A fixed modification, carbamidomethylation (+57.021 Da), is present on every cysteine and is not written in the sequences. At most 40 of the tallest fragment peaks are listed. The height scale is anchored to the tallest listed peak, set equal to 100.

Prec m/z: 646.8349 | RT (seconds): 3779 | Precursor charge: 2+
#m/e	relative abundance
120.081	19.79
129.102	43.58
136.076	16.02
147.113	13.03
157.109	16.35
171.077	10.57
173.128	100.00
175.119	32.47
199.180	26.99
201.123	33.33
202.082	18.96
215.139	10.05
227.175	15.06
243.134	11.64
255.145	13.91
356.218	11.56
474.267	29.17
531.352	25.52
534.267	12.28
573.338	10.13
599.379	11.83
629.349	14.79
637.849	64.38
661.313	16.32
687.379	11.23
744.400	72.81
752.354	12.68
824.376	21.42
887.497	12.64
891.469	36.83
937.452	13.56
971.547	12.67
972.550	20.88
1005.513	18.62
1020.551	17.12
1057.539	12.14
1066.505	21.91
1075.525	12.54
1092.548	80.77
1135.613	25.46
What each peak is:
Imm-F 120.081
y1-H2O+ 157.109
a2+ 173.128
y1+ 175.119
b2+ 201.123
int SN 202.082
int LE-CO 215.139
int LE 243.134
y4+ 474.267
y5+ 573.338
y6+ 687.379
y7+ 744.400
y8+ 891.469
y9+ 1005.513
y10-NH3+ 1075.525
y10+ 1092.548
Top hit: SISNFGNVGLER (very strong)
Error: +2.5 ppm
Explained intensity: 52%
Cleavages seen: 8 of 11
Observed mass: 1291.655 Da

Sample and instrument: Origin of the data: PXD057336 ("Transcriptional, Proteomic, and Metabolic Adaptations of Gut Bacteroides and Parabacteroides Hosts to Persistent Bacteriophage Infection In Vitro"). Proteins were subjected to digestion with trypsin. Measured on Orbitrap Exploris 480 (HCD).